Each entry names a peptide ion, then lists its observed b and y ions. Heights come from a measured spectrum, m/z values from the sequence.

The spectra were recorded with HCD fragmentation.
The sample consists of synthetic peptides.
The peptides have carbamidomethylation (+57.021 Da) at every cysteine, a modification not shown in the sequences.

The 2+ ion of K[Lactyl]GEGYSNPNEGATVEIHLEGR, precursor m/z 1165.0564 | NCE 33
175.119 34 y1+
232.140 19 y2+
258.145 26 b2+
361.183 36 y3+
474.267 18 y4+
611.326 57 y5+
724.410 24 y6+
853.453 27 y7+
1181.627 60 y11+
1521.766 100 y14+

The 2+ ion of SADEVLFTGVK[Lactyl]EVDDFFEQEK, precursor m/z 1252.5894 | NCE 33
147.113 9 y1+
159.076 20 b2+
274.103 69 b3+
276.155 11 y2+
403.146 97 b4+
404.214 24 y3+
502.214 80 b5+
533.257 49 y4+
615.298 21 b6+
680.325 60 y5+
762.367 10 b7+
827.393 77 y6+
942.420 60 y7+
1057.447 76 y8+
1156.516 57 y9+
1285.558 54 y10+
1485.674 100 y11+
1584.743 16 y12+
1641.764 75 y13+
1742.812 78 y14+
1889.880 29 y15+

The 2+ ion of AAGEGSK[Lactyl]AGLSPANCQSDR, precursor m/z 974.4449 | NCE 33
175.119 100 y1+
200.103 25 b3+
377.178 22 y3+
801.374 25 b9+
829.876 25 b17++
1204.537 98 y11+
1619.744 30 y15+

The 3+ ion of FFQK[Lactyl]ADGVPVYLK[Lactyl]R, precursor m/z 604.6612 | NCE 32
175.119 59 y1+
295.144 4 b2+
312.163 10 b4++
347.682 3 b5++
375.235 6 y2+
423.203 25 b3+
424.255 58 y6++
488.319 15 y3+
559.814 1 y9++
623.319 17 b4+
651.382 96 y4+
694.356 10 b5+
750.451 31 y5+
809.383 5 b6+
847.504 100 y6+
866.404 15 b7+
965.473 12 b8+

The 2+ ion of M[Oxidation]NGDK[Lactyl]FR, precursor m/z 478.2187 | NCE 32
175.119 85 y1+
262.086 21 b2+
319.107 5 b3+
319.169 2 y4++
322.187 91 y2+
347.680 1 y5++
404.701 1 y6++
434.134 4 b4+
522.303 54 y3+
634.250 1 b5+
637.330 37 y4+
694.352 100 y5+
808.395 43 y6+

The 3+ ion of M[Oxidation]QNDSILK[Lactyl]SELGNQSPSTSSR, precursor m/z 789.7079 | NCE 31
175.119 17 y1+
262.151 8 y2+
276.101 18 b2+
317.661 11 y6++
349.183 15 y3+
361.177 1 y7++
390.144 4 b3+
425.207 1 y8++
450.231 7 y4+
482.228 2 y9++
505.171 15 b4+
509.747 20 b8++
537.263 8 y5+
553.263 7 b9++
567.281 2 y11++
592.203 10 b5+
617.785 1 b10++
634.315 100 y6+
674.327 1 b11++
675.318 2 y13++
705.287 19 b6+
721.348 71 y7+
775.376 3 y14++
818.371 27 b7+
849.406 18 y8+
888.460 1 y16++
963.449 24 y9+
989.490 1 y18++
1018.487 5 b8+
1020.470 68 y10+
1105.519 1 b9+
1133.555 27 y11+
1234.562 3 b10+
1262.597 2 y12+
1349.629 9 y13+
1404.667 1 b12+
1549.745 3 y14+

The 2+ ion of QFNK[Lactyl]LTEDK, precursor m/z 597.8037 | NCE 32
147.113 52 y1+
262.140 92 y2+
276.134 9 b2+
352.192 2 b5++
390.177 27 b3+
391.182 28 y3+
403.219 2 y6++
460.240 7 y7++
492.230 100 y4+
590.293 2 b4+
605.314 69 y5+
703.377 3 b5+
805.430 37 y6+
919.473 39 y7+
933.468 1 b7+
1048.495 1 b8+
1066.542 8 y8+

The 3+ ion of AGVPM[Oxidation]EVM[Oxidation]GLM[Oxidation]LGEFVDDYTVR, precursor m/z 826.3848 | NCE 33
129.066 3 b2+
175.119 40 y1+
228.134 22 b3+
274.187 11 y2+
375.235 13 y3+
538.298 58 y4+
601.265 6 b6+
653.325 49 y5+
700.333 14 b7+
768.352 100 y6+
847.369 9 b8+
867.421 90 y7+
904.390 23 b9+
1014.489 82 y8+
1017.474 22 b10+
1125.510 10 y19++
1143.532 31 y9+
1164.510 17 b11+
1200.553 87 y10+
1313.637 35 y11+
1460.673 6 y12+
1463.658 7 b14+

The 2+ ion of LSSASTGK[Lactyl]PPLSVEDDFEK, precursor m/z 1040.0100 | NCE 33
147.113 4 y1+
201.123 5 b2+
276.155 4 y2+
288.155 2 b3+
359.193 9 b4+
423.224 6 y3+
446.225 5 b5+
538.251 5 y4+
604.294 1 b7+
638.309 8 y11++
653.278 6 y5+
738.367 13 y12++
782.320 9 y6+
804.410 2 b8+
881.389 6 y7+
968.421 13 y8+
1081.505 4 y9+
1178.558 18 y10+
1275.610 100 y11+
1475.726 3 y12+
1532.748 4 y13+
1633.796 1 y14+

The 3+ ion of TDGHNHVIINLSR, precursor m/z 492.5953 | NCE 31
175.119 100 y1+
217.082 7 b2+
262.151 23 y2+
331.636 13 b6++
375.235 9 y3+
381.170 12 b7++
437.712 8 b8++
489.278 39 y4+
494.254 3 b9++
533.312 14 y9++
602.362 66 y5+
607.817 6 b11++
630.352 12 y11++
651.333 21 b12++
662.264 23 b6+
687.865 12 y12++
715.446 50 y6+
761.333 13 b7+
814.515 12 y7+
951.573 6 y8+
1101.544 6 b10+

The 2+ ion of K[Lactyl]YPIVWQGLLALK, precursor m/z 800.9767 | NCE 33
147.113 27 y1+
260.197 10 y2+
331.234 18 y3+
364.187 42 b2+
444.318 13 y4+
461.239 24 b3+
522.779 6 b8++
579.321 7 b9++
614.424 36 y6+
619.387 26 y11++
671.382 17 b11++
742.482 18 y7+
928.561 59 y8+
1027.630 71 y9+
1044.551 10 b8+
1140.714 16 y10+
1237.767 100 y11+

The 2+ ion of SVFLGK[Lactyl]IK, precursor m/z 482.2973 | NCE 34
147.113 12 y1+
187.108 47 b2+
260.197 23 y2+
334.176 14 b3+
389.247 2 y6++
460.313 10 y3+
517.334 100 y4+
630.419 52 y5+
777.487 98 y6+